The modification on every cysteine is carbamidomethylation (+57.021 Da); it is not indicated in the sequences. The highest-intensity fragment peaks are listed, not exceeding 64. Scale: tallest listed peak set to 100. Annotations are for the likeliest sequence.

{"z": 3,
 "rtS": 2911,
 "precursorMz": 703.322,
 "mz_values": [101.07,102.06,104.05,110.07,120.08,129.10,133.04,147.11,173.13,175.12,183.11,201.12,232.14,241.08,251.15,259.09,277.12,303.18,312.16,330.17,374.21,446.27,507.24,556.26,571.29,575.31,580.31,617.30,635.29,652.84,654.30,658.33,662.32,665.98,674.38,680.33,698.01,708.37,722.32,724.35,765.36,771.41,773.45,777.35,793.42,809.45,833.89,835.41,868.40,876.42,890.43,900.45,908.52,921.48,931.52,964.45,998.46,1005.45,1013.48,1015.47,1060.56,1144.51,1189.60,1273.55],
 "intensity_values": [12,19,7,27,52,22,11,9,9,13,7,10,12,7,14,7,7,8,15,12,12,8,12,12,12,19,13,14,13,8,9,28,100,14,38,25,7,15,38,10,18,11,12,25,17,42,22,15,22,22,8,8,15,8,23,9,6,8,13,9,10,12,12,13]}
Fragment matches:
101.07  imm(Q)
102.06  imm(E)
104.05  imm(M)
110.07  imm(H)
120.08  imm(F)
133.04  imm(C(cam))
173.13  a2
175.12  y1
183.11  b2-18
201.12  b2
232.14  y2
303.18  y3
312.16  internal-ELS-18
330.17  internal-ELS
374.21  y4
571.29  y6-64
580.31  b5
635.29  y6
658.33  y7-64
708.37  b6
722.32  y7
771.41  y8-64
835.41  y8
868.40  b7
900.45  y9-64
964.45  y9
1015.47  b8
1144.51  b9
1273.55  b10
Putative peptide: ISHLEQCFEELSNM[Oxidation]AAGR
Match confidence: 0.99
Mods: oxidation on M14
Formula: C87H138N26O31S2
Monoisotopic mass: 2106.9463 Da
Matched intensity: 42%
Cleavages seen: 13 of 17
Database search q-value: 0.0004
Protein's organism: Homo sapiens
Another precursor seems to contribute: LHTEAQIQEEGTVVELTGR/3 at m/z 704.03, with b2 251.15, y4 446.27, y5 575.31, y6 674.38, b6 680.33, y7 773.45, b7 793.42, b8 921.48, y9 931.52, y10 1060.56, y11 1189.60

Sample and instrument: Sample organism: Homo sapiens. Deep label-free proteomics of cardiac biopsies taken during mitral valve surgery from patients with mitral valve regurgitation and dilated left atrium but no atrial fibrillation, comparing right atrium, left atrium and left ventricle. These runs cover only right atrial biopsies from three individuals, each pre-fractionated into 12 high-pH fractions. Recorded for this sample: material: right atrium biopsy; clinical group: mitral valve regurgitation; fraction: 9. The digestion used trypsin. Instrument used: Q Exactive. Fragmentation used: HCD.